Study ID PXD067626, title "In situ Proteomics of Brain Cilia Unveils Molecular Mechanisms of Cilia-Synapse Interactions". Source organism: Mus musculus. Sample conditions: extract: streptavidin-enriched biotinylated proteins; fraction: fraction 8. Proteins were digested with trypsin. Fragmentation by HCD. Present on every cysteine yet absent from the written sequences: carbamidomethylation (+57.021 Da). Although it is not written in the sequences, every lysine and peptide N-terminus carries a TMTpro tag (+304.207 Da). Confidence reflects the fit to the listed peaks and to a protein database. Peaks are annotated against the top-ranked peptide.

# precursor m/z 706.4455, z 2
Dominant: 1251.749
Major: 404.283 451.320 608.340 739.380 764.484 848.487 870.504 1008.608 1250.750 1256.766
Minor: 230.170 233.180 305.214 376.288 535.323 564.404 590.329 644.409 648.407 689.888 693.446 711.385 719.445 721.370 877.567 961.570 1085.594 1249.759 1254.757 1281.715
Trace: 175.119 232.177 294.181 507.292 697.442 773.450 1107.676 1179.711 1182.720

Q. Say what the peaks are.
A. 305.214 = intact tag, 376.288 = a1, 404.283 = b1, 451.320 = y1, 535.323 = b2, 564.404 = y2, 648.407 = b3, 693.446 = y3, 697.442 = parent-H2O++, 719.445 = b4, 764.484 = y4, 848.487 = b5, 877.567 = y5, 961.570 = b6, 1008.608 = y6

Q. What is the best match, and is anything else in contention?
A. VMLAELK
Match probability: 99%

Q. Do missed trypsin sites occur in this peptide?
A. None.

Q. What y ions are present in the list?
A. y1, y2, y3, y4, y5 and y6.